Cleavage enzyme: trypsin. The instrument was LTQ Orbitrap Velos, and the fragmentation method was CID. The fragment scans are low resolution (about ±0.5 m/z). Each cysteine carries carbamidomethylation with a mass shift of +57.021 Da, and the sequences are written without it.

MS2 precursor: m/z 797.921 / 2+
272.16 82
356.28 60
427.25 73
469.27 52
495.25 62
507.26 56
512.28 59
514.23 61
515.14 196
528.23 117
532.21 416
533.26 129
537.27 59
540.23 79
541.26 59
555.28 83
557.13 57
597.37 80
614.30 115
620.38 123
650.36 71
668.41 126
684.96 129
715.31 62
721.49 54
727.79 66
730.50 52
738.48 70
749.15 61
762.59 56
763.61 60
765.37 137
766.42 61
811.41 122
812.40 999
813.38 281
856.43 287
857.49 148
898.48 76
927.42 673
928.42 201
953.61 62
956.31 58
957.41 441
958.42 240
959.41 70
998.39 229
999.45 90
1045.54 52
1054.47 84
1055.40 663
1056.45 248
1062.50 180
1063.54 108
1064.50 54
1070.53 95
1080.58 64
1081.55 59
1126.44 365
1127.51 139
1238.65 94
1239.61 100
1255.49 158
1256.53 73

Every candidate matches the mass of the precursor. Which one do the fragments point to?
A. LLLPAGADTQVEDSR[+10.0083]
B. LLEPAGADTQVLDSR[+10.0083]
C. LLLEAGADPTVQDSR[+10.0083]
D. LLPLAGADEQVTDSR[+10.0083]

C, peptide LLLEAGADPTVQDSR[+10.0083].

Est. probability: 99%
Peak assignments: 272.16 = y2, 515.14 = y4, 614.30 = y5, 715.31 = y6, 812.40 = y7, 927.42 = y8, 998.39 = y9, 1055.40 = y10, 528.23 = y10++, 1126.44 = y11, 1255.49 = y12, 684.96 = y13++, 469.27 = b4, 540.23 = b5, 597.37 = b6, 668.41 = b7, 1080.58 = b11, 650.36 = b7-H2O, 765.37 = b8-H2O, 1062.50 = b11-H2O, 512.28 = a5, 766.42 = b8-H2O 13C, 813.38 = y7 13C, 928.42 = y8 13C, 999.45 = y9 13C, 1056.45 = y10 13C, 1063.54 = b11-H2O 13C, 1127.51 = y11 13C, 1256.53 = y12 13C